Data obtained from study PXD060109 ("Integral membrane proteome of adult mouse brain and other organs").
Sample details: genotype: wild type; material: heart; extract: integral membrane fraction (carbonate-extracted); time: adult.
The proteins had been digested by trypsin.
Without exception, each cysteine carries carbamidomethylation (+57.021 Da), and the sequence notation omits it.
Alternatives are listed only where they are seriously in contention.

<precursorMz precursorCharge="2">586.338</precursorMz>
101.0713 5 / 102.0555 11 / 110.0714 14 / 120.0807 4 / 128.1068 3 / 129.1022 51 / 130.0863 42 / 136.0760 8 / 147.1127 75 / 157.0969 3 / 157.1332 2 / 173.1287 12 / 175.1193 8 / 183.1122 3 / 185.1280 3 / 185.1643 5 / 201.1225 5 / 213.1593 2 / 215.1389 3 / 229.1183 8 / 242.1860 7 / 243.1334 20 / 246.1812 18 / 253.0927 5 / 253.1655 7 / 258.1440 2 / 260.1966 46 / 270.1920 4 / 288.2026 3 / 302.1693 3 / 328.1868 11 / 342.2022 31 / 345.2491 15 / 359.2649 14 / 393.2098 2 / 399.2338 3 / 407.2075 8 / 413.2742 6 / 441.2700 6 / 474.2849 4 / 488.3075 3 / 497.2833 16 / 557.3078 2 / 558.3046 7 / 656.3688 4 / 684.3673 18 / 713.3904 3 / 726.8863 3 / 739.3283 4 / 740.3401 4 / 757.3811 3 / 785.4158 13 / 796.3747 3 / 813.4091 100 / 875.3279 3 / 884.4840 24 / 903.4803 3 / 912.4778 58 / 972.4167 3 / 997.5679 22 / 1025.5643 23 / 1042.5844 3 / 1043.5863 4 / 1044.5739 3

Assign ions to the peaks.
102.0555 -> immonium E, 129.1022 -> y1-H2O+, 130.0863 -> y1-NH3+, 147.1127 -> y1+, 185.1643 -> VL-CO internal, 201.1225 -> EV-CO internal, 213.1593 -> VL internal, 229.1183 -> EV internal, 242.1860 -> y2-H2O+, 253.1655 -> b2-NH3+, 260.1966 -> y2+, 270.1920 -> b2+, 328.1868 -> VEV internal, 342.2022 -> EVL internal, 359.2649 -> y3+, 399.2338 -> b3+, 407.2075 -> b7++, 441.2700 -> VEVL internal, 488.3075 -> y4+, 656.3688 -> a6+, 684.3673 -> b6+, 785.4158 -> a7+, 813.4091 -> b7+, 884.4840 -> a8+, 912.4778 -> b8+, 997.5679 -> a9+, 1025.5643 -> b9+

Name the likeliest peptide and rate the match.
IREGEVEVLK (firm)

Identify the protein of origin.
Caveolae-associated protein 1 (Cavin1, O54724), residues 330 to 339.

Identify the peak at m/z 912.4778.
m/z 912.4778 is b8+: the first 8 residues (IREGEVEV), charge 1+.

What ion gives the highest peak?
The peak at m/z 813.4091 is b7+: the first 7 residues (IREGEVE), charge 1+.

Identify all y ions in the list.
y1, y2, y3 and y4.